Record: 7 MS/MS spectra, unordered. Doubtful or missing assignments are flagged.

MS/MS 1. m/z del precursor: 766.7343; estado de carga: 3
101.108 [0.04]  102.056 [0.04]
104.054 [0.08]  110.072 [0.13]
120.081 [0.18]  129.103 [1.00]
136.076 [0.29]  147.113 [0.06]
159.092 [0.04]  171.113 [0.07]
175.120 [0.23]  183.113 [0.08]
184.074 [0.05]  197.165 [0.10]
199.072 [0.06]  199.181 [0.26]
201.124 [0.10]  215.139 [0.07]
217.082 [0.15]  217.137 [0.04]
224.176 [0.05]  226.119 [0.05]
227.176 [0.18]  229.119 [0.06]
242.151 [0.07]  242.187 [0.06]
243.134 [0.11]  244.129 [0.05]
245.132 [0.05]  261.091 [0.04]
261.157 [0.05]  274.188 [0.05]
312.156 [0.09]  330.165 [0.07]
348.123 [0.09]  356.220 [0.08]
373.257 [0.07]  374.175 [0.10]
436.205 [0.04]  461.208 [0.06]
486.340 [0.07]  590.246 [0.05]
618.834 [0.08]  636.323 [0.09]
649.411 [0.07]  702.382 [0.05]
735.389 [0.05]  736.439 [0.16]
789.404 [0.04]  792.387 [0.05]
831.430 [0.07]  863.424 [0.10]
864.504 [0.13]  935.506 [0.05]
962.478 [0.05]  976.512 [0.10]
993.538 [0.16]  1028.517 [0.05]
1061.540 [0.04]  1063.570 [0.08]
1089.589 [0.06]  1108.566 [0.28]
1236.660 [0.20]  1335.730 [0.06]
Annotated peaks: 175.120 = y1 | 274.188 = y2 | 373.257 = y3 | 486.340 = y4 | 649.411 = y5 | 736.439 = y6 | 864.504 = y7 | 993.538 = y8 | 1108.566 = y9 | 1236.660 = y10 | 618.834 = y10^2+ | 1335.730 = y11 | 1028.517 = y17^2+ | 242.187 = b2 | 702.382 = b6 | 831.430 = b7 | 962.478 = b8 | 1061.540 = b9 | 976.512 = y8-17 | 789.404 = y13-18^2+ | 224.176 = b2-18 | 101.108 = a1 | 312.156 = int. LSE-18 | 330.165 = int. LSE | 348.123 = int. SEM | 374.175 = int. EML | 461.208 = int. LSEM | 102.056 = immonium E | 104.054 = immonium M | 136.076 = immonium Y
Assignment: KLSEMLEMVKDEQSYIVVR with an M+1 precursor
Reliability: confident, 99%
Calculated monoisotopic mass: 2296.1807 Da | Explained intensity: 44% | Cleavages seen: 14 of 18 | Protein: Endosomal P24B protein (NCU08339, Q7SGS3) | Residues: 138-156 | Taxon: Neurospora crassa | Measured neutral mass: 2297.181 Da (M+1 peak)

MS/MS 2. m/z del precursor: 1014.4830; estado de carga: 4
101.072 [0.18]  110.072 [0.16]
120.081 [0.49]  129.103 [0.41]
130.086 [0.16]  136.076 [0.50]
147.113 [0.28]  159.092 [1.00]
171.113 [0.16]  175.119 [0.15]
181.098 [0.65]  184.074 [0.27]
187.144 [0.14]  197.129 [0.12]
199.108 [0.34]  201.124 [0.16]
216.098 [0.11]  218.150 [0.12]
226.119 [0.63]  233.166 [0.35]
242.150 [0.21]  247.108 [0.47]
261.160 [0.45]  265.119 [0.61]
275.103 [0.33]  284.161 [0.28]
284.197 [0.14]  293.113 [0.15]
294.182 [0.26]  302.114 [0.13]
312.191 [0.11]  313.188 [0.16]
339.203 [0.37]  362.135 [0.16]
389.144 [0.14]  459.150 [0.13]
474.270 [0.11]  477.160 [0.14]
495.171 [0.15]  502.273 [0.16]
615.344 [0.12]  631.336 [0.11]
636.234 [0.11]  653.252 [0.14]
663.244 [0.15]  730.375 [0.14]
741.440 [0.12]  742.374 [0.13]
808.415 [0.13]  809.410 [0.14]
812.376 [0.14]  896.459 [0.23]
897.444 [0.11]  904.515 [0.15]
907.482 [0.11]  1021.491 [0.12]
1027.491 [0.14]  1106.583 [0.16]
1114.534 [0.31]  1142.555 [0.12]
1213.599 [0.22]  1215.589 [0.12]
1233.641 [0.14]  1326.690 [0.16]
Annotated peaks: 147.113 = y1 | 218.150 = y2 | 631.336 = y6 | 896.459 = y8 | 1027.491 = y9 | 1114.534 = y10 | 1213.599 = y11 | 1326.690 = y12 | 293.113 = b2 | 495.171 = b4 | 129.103 = y1-18 | 130.086 = y1-17 | 201.124 = y2-17 | 742.374 = y7-17 | 1215.589 = y22-17^2+ | 275.103 = b2-18 | 362.135 = b3-18 | 477.160 = b4-18 | 663.244 = b5-18 | 265.119 = a2 | 171.113 = int. PT-28 | 181.098 = int. PT-18 | 199.108 = int. PT | 226.119 = int. PQ | 242.150 = int. QL | 294.182 = int. PTI-18 | 302.114 = int. DW | 312.191 = int. PTI | 339.203 = int. IPQ | 389.144 = int. SDW | 730.375 = int. PQLYID | 101.072 = immonium Q | 110.072 = immonium H | 120.081 = immonium F | 136.076 = immonium Y | 159.092 = immonium W
Assignment: EYSDWPTIPQLYIDKEFVGGC[Carbamidomethyl]DIIVSMHQNGELAK with an M+2 precursor
Reliability: possible, 55%
Next best: EYSDWPTIPQ[Deamidated]LYIDKEFVGGC[Carbamidomethyl]DIIVSMHQNGELAK with an M+1 precursor [unlikely, 35%]
A deamidated peptide is hard to tell from a heavier isotope of the unmodified one.
Protein: Monothiol glutaredoxin-5, mitochondrial (NCU04098, Q1K6V6) | Residues: 107-141 | Taxon: Neurospora crassa | Measured neutral mass: 4053.903 Da (M+2 peak)

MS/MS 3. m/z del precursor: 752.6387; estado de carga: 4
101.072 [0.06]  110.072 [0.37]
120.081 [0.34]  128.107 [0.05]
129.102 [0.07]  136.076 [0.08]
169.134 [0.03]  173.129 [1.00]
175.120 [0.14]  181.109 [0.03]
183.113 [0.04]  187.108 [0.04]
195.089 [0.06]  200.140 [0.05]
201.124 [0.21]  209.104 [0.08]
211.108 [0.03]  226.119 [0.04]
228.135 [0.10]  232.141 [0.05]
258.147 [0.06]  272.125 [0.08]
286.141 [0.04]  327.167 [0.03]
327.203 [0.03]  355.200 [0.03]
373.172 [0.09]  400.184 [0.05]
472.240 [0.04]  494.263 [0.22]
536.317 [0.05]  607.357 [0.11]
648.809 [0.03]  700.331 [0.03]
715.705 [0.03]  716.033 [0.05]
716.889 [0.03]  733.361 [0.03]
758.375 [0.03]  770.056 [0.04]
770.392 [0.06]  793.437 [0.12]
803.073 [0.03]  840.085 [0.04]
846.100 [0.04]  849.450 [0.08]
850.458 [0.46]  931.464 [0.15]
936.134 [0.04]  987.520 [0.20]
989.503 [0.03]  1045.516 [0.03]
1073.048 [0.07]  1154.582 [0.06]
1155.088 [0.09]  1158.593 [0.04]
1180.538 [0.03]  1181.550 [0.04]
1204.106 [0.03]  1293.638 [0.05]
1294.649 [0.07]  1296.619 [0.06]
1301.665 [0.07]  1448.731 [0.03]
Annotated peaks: 175.120 = y1 | 536.317 = y4 | 607.357 = y5 | 793.437 = y6 | 850.458 = y7 | 987.520 = y8 | 494.263 = y8^2+ | 1301.665 = y12 | 1448.731 = y13 | 1073.048 = y20^2+ | 715.705 = y20^3+ | 1154.582 = y21^2+ | 770.056 = y21^3+ | 1204.106 = y22^2+ | 803.073 = y22^3+ | 936.134 = y26^3+ | 201.124 = b2 | 258.147 = b3 | 373.172 = b4 | 472.240 = b5 | 183.113 = b2-18 | 173.129 = a2 | 195.089 = int. HG | 200.140 = int. VQ-28 | 228.135 = int. VQ | 272.125 = int. GDV | 286.141 = int. LGD | 327.203 = int. VQV | 400.184 = int. GDVQ | 101.072 = immonium Q | 110.072 = immonium H | 120.081 = immonium F | 136.076 = immonium Y | 716.033 = y20^3+ iso1 | 770.392 = y21^3+ iso1 | 1155.088 = y21^2+ iso1
Assignment: SLGDVQVYPDRGTVAFGSGLHGWAFTIR with an M+1 precursor
Reliability: confident, 98%
Calculated monoisotopic mass: 3005.5148 Da | Explained intensity: 78% | Cleavages seen: 15 of 27 | Protein: Elongation factor 2 (cot-3, Q96X45) | Residues: 198-225 | Taxon: Neurospora crassa | Measured neutral mass: 3006.526 Da (M+1 peak)

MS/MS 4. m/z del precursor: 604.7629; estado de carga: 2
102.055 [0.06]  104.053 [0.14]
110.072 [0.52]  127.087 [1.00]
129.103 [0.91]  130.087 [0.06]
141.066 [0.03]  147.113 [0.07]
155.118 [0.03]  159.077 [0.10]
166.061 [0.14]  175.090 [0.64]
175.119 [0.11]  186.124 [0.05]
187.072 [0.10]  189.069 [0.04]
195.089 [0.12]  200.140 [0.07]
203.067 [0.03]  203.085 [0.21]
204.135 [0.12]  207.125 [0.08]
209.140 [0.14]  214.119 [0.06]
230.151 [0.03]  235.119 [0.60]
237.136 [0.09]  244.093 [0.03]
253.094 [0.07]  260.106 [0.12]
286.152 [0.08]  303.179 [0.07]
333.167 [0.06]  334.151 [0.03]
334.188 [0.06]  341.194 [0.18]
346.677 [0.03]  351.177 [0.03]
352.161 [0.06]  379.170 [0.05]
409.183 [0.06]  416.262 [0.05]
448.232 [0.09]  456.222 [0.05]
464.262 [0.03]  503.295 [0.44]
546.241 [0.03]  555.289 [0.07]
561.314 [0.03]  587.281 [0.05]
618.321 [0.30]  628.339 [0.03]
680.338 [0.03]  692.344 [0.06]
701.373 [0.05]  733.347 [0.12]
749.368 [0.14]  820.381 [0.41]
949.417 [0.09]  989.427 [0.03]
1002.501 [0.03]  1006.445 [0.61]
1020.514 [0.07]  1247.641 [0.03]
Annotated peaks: 303.179 = y2 | 416.262 = y3 | 503.295 = y4 | 618.321 = y5 | 733.347 = y6 | 820.381 = y7 | 949.417 = y8 | 1006.445 = y9 | 203.085 = b2 | 260.106 = b3 | 286.152 = y2-17 | 989.427 = y9-17 | 175.090 = a2 | 102.055 = immonium E | 104.053 = immonium M
Assignment: AMGESDDSLNR[Methyl]
Reliability: possible, 50%
Measured neutral mass: 1207.511 Da

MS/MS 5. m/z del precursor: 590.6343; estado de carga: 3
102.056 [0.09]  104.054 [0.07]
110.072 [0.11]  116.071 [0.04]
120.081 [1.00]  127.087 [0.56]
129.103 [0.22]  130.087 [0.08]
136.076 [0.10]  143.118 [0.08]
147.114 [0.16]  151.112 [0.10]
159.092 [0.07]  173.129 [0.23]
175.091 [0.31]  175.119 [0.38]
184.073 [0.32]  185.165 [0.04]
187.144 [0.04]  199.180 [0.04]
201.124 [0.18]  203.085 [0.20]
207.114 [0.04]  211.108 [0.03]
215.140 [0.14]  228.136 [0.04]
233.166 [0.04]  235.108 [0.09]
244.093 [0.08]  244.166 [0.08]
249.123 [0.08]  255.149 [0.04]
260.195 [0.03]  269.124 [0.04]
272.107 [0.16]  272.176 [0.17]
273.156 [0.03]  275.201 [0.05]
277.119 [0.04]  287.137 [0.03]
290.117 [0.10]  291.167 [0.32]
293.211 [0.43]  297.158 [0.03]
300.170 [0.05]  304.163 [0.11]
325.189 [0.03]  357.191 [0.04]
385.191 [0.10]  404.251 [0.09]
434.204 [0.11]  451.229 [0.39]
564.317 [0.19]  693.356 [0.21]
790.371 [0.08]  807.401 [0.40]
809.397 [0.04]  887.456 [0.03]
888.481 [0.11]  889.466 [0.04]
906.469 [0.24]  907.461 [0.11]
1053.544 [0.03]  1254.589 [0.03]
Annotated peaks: none made
Assignment: unassigned
Measured neutral mass: 1768.881 Da

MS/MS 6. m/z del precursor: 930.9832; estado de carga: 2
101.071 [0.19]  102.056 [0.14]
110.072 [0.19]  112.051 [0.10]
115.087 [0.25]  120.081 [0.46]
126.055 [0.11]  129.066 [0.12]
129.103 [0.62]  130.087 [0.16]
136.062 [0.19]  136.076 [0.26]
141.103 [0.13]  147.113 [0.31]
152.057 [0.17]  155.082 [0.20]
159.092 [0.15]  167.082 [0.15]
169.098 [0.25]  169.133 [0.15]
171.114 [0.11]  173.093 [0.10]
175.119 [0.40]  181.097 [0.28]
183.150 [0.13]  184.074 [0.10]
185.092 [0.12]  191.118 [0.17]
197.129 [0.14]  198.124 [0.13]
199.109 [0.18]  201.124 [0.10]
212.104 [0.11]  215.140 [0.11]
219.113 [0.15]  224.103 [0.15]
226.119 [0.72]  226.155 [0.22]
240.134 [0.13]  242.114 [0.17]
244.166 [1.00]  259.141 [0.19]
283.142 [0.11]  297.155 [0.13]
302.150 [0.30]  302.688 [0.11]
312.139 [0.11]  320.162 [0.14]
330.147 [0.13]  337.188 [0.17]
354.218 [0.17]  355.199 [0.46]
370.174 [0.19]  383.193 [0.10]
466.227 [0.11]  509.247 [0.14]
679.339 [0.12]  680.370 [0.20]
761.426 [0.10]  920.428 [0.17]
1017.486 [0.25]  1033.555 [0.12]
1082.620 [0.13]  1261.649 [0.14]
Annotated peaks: 147.113 = y1 | 244.166 = y2 | 1082.620 = y10 | 242.114 = b3 | 370.174 = b4 | 129.103 = y1-18 | 130.087 = y1-17 | 226.155 = y2-18 | 355.199 = y3-18 | 224.103 = b3-18 | 680.370 = b7-98 | 283.142 = int. GPQ | 383.193 = int. PDAV | 101.071 = immonium Q | 102.056 = immonium E
Assignment: SGPQKS[Phospho]LPDAVTIIEPK with an M+1 precursor
Reliability: likely, 75%
Measured neutral mass: 1859.952 Da (M+1 peak)

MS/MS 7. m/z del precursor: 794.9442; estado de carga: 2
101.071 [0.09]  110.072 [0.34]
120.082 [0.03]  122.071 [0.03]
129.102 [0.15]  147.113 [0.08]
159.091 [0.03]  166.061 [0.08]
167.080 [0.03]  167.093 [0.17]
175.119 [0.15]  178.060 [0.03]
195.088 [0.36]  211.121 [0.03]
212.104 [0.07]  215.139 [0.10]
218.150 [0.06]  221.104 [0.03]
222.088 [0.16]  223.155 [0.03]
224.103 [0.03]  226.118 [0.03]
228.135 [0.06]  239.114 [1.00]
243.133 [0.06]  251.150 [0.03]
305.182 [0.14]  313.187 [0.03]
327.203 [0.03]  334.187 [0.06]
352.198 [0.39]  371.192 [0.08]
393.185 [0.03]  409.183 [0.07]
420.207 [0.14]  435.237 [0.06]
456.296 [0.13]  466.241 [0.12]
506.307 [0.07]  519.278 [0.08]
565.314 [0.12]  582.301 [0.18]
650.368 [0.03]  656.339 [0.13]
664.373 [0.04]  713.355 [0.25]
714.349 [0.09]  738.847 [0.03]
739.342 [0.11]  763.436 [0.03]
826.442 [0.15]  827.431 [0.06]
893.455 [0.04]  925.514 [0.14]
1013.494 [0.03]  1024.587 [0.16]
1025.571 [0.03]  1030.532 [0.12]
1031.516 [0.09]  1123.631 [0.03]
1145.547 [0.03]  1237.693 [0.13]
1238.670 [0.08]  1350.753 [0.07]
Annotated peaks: none made
Assignment: no peptide assigned
Measured neutral mass: 1587.874 Da

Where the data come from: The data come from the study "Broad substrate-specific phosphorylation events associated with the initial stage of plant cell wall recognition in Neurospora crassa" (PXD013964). The analysed material came from Neurospora crassa. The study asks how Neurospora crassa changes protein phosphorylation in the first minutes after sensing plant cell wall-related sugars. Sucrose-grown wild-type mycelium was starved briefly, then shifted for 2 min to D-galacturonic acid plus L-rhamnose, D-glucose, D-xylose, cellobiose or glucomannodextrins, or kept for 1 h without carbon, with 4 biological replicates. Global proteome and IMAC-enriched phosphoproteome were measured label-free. Enzyme: trypsin. Spectra were acquired on Q Exactive.